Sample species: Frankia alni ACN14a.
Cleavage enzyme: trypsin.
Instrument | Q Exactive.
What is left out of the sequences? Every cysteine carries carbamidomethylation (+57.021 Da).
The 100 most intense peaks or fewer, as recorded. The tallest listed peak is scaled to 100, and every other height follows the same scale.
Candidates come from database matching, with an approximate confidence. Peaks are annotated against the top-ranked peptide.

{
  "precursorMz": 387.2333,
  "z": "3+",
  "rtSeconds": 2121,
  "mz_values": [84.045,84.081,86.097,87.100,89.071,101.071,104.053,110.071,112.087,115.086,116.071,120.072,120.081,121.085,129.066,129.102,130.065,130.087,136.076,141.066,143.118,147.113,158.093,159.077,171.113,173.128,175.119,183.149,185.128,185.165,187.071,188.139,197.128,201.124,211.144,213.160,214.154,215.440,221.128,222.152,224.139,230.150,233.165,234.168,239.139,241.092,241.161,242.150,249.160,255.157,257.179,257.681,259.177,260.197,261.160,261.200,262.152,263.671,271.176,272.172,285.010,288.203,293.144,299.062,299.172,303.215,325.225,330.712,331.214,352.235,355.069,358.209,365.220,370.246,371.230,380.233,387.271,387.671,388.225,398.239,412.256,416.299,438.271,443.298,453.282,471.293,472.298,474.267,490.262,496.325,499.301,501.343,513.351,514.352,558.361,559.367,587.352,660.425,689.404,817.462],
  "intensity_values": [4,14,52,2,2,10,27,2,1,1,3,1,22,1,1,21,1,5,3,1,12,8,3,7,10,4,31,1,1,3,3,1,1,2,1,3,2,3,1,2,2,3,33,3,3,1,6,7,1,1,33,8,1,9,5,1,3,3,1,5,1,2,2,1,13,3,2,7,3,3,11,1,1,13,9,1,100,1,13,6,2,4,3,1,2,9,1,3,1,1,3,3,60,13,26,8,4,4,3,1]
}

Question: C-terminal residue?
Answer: That is lysine (K).

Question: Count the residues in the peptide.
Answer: It contains 11 residues.

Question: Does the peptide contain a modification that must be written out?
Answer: No reportable modification.

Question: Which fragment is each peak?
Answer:
- y1 +K, 147.113
- y2 +L, 260.197
- y4 +LQ, 501.343
- y5 +G, 558.361
- y6 +M, 689.404
- y8 +GA, 817.462
- b2 +TK, 230.150
- b5 +LGA, 471.293
- y1-H2O, 129.102
- y1-NH3, 130.087
- y3-H2O, 370.246
- y3-NH3, 371.230
- b3-H2O, 325.225
- b5-H2O, 453.282
- a5, 443.298
- LGA internal, 242.150
- GLQ internal, 299.172
- GLQL internal, 412.256
- immonium Q-NH3, 84.045
- immonium K-NH3, 84.081
- immonium L/I, 86.097
- immonium Q, 101.071
- immonium M, 104.053
- immonium L/I isotope, 87.100
- y2 isotope, 261.200
- b5 isotope, 472.298
- y5 isotope, 559.367

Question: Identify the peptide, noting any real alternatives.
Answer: TKLGAMGLQLK (0.99)